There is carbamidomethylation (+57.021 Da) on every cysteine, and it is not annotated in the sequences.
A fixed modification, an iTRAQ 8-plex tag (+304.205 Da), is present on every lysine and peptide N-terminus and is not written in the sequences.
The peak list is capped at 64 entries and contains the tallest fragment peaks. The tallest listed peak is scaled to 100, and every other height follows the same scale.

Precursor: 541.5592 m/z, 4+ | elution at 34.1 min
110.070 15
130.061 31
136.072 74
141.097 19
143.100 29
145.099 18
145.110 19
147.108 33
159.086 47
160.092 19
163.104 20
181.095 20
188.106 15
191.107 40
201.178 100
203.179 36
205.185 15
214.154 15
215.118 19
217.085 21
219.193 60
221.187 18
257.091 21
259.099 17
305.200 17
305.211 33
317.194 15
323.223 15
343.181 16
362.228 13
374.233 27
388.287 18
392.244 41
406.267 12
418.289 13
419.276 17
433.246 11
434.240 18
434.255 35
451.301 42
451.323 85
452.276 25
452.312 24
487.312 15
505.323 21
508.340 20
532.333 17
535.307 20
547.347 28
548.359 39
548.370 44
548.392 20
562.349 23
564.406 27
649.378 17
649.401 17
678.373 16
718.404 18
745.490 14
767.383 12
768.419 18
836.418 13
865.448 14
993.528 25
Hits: {"SLGSSEQIFSGAFPK": "99%"}
Modified residues: only the fixed ones | Chemical formula: C84[13C]14H155N23[15N]2O29 | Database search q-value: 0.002 | From protein: Alpha-mannosidase (Ahy_A08g041172, A0A445C1T6) | Protein positions: 227-241 | Organism: Arachis hypogaea | Residues the ladder does not order: S5-E6, I8-F13
Fragment ions: 305.211 [cleaved tag]; 392.244 [b1]; 451.323 [y1]; 487.312 [b2-H2O]; 505.323 [b2]; 548.370 [y2]; 562.349 [b3]; 649.378 [b4]; 718.404 [b5-H2O]; 865.448 [b6]; 993.528 [b7]

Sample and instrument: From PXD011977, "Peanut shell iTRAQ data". This one is from Arachis hypogaea. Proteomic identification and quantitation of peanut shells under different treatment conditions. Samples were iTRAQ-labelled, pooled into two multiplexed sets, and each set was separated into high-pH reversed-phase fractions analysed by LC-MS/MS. Experimental condition: run type: fraction series; material: shell; extract: high-pH reversed-phase peptide fraction; itraq channels: mixed treatment conditions. Proteolysis was carried out with trypsin. The instrument used was TripleTOF 5600.